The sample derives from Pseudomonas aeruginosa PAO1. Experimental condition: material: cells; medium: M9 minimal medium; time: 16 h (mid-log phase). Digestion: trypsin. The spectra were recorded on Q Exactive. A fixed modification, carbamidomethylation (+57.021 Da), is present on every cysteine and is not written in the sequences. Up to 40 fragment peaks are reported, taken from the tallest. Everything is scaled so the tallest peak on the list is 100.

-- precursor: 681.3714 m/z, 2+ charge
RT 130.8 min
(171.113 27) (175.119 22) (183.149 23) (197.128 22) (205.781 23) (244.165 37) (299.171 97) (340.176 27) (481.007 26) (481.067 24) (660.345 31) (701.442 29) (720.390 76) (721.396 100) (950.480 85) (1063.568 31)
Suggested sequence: AVQLTEPSEFLK 0.90
Mods: none
Formula: C62H100N14O20
Matched intensity: 61%
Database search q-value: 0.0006
Protein's organism: Pseudomonas aeruginosa
Neutral mass: 1360.728 Da
What each peak is: {"b7-H2O": 721.396, "b3": 299.171, "y8": 950.480, "y6": 720.390, "y9": 1063.568, "b2": 171.113}